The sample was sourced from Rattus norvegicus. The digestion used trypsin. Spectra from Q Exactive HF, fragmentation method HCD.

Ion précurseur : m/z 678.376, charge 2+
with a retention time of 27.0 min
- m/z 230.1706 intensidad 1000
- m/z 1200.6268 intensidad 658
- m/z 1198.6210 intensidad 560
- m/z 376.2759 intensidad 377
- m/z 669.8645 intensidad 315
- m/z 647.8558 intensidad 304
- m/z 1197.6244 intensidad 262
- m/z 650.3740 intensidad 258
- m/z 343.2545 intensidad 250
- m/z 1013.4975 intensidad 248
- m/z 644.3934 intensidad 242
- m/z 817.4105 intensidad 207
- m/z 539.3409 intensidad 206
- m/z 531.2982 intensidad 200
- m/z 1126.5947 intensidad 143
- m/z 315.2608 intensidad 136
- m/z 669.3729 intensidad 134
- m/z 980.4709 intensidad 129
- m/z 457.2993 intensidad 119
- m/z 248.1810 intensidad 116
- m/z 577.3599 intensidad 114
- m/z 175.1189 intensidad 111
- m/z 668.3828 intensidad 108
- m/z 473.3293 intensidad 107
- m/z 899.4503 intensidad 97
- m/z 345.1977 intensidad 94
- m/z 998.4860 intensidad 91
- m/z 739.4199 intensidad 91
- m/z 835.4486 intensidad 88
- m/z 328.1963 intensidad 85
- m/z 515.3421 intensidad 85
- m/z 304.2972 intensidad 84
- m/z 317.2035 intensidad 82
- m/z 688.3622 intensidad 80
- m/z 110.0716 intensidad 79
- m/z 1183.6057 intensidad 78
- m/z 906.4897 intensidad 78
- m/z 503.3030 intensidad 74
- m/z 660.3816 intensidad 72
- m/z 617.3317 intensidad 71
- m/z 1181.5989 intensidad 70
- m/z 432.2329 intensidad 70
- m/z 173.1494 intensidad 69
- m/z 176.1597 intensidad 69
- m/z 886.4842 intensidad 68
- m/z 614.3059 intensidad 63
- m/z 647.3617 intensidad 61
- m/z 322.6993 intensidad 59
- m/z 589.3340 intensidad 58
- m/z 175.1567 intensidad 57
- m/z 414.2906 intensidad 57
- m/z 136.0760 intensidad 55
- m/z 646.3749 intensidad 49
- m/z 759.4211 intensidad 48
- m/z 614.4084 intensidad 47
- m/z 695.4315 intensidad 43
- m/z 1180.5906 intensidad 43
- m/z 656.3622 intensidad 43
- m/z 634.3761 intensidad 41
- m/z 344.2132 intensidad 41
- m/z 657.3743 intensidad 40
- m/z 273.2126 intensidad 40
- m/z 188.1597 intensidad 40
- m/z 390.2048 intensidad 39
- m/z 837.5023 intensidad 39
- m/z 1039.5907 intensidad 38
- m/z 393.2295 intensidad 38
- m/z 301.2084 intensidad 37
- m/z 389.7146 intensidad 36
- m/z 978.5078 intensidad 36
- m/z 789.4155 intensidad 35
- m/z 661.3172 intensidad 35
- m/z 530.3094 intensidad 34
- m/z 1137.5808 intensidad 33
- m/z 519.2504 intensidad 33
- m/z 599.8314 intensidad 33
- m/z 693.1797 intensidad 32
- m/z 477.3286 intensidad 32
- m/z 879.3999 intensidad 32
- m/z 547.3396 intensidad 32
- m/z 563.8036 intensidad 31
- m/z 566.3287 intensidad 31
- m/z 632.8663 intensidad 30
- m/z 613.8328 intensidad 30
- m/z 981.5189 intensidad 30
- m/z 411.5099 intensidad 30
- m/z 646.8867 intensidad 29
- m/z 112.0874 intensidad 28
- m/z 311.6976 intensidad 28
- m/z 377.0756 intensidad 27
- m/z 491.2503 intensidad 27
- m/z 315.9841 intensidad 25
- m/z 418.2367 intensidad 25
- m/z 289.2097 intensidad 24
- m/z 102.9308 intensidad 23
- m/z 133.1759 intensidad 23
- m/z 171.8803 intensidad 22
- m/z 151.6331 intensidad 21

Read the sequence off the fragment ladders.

Neutral mass 1354.737 Da (precursor m/z 678.376, 2+).

Take water plus a proton (19.018) as the start and read the y series from the C-terminus:
y1 376.2759: +357.2581 = K(+229.16)
y2 539.3409: +163.0650 = Y
y3 668.3828: +129.0419 = E
y4 739.4199: +71.0371 = A
y5 899.4503: +160.0304 = C(+57.02)
y6 1013.4975: +114.0472 = N
Taking the last y ion from MH+ leaves 342.25 = L/I with the terminal +229.16

b ions read from the N-terminal end; the starting point is a proton (1.007):
b1 343.2545: +342.2472 = L/I with the terminal +229.16
b2 457.2993: +114.0448 = N
b3 617.3317: +160.0324 = C(+57.02)
b4 688.3622: +71.0305 = A
b5 817.4105: +129.0483 = E
b6 980.4709: +163.0604 = Y
From: last b ion; to: whole peptide (MH+ - H2O); difference: 357.26 = K(+229.16)

The peptide in the match is [+229.1629]-LNC[+57.0215]AEYK[+229.1629], at 1354.732 Da by calculation. These steps cannot tell L from I.

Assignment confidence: high, 99%
Fragment assignments: 136.0760 Imm-Y, 230.1706 intact tag, 315.2608 a1, 343.2545 b1, 376.2759 y1, 457.2993 b2, 539.3409 y2, 589.3340 a3, 617.3317 b3, 650.3740 y3-H2O, 668.3828 y3, 669.3729 prec-H2O++, 669.8645 prec-NH3++, 688.3622 b4, 739.4199 y4, 789.4155 a5, 817.4105 b5, 899.4503 y5, 980.4709 b6, 1013.4975 y6